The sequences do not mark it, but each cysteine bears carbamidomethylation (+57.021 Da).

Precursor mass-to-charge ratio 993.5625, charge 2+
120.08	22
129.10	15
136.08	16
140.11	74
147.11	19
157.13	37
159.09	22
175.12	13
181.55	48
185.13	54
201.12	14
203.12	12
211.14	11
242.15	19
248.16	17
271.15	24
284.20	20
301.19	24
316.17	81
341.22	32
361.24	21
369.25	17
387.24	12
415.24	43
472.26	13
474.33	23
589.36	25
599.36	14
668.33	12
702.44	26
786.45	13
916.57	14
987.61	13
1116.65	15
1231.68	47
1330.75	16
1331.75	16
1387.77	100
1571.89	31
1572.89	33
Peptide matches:
* AIMVK[Propionyl]GVDEATIIDILTK (confidence 0.90)
Molecular formula: C89H156N20O28S | Calculated mass: 1985.1119 Da | Error: -0.7 ppm | Intensity explained: 71% | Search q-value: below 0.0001 | Source protein: Annexin A1 (ANXA1, P04083) | Protein positions: 54-71 | Taxon: Homo sapiens | Precursor neutral mass: 1985.110 Da | Residues whose order the peaks leave open: A1-I2, T11-I12
Peak identities: {"y1-H2O": 129.10, "y1": 147.11, "a2": 157.13, "b2": 185.13, "int. K[Propionyl]G": 242.15, "y2": 248.16, "int. VK[Propionyl]": 284.20, "b3": 316.17, "int. VK[Propionyl]G": 341.22, "y3": 361.24, "a4": 387.24, "b4": 415.24, "int. MVK[Propionyl]G": 472.26, "y4": 474.33, "y5": 589.36, "b5": 599.36, "y6": 702.44, "y14(2+)": 786.45, "y8": 916.57, "y9": 987.61, "y10": 1116.65, "y11": 1231.68, "y12": 1330.75, "y12 M+1": 1331.75, "y13": 1387.77, "y14": 1571.89, "y14 M+1": 1572.89}

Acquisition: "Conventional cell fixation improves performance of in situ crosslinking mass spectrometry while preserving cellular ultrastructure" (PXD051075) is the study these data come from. The study covers Escherichia coli and Homo sapiens. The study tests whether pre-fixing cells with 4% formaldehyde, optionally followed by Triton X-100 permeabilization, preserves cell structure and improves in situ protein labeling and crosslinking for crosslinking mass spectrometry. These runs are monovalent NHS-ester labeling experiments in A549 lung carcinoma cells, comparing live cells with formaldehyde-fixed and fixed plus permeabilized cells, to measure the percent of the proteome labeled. Recorded for this sample: strain: A549; material: cells; treatment: no fixation; dose: 1 mM labeling reagent; time: 30 min labeling; medium: Ham's F-12K with 10% FBS. The protease used was trypsin. Mass spectrometer: Orbitrap Eclipse. Fragmentation method: HCD.